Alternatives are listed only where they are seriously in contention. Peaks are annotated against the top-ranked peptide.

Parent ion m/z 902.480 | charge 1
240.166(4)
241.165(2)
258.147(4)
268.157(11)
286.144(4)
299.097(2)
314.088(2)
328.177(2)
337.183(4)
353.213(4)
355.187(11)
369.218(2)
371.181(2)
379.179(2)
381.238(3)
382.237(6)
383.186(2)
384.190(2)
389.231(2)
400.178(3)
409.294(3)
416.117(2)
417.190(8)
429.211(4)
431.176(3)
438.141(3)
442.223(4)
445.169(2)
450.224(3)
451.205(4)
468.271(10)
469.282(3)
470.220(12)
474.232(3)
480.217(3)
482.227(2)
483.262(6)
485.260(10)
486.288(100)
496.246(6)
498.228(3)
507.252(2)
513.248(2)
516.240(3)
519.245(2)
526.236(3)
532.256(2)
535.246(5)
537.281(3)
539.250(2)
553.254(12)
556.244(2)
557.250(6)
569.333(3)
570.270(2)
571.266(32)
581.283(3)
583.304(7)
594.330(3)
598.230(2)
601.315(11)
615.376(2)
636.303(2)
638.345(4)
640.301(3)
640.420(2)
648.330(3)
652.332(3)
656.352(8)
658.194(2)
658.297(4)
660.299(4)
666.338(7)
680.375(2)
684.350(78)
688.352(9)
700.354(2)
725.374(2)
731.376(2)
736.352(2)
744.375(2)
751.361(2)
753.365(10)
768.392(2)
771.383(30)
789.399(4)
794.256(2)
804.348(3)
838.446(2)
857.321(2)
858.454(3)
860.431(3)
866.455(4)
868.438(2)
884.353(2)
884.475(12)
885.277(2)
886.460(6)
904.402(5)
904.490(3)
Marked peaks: 389.231 is y4; 486.288 is y5; 601.315 is y6; 688.352 is y7; 789.399 is y8; 417.190 is b4; 571.266 is b6; 684.350 is b7; 771.383 is b8; 468.271 is y5-H2O; 583.304 is y6-H2O; 553.254 is b6-H2O; 666.338 is b7-H2O; 753.365 is b8-H2O; 656.352 is a7; 884.475 is prec-H2O; 258.147 is internal GLS; 383.186 is internal DPGL; 469.282 is y5-H2O 13C
Suggested sequence: ITSDPGLSL
Confidence in the match: 0.70
Lower-ranked matches: ITSDPGLLS [0.30]
The evidence is split between these peptides.

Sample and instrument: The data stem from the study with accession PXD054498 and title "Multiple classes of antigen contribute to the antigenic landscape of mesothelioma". Species sampled: Homo sapiens. The study maps the HLA class I immunopeptidome of mesothelioma to find candidate vaccine antigens such as cancer-testis antigens, endogenous retrovirus peptides and modified peptides. This deposit holds four pleural effusion cell samples, one per patient with epithelioid mesothelioma, each analysed once; there is no control group. The sample: material: pleural effusion cells; clinical group: epithelioid malignant pleural mesothelioma; extract: HLA class I peptides (W6/32 immunoprecipitation). No protease digestion was performed before the peptides were measured. Instrument | Bruker Daltonics timsTOF series.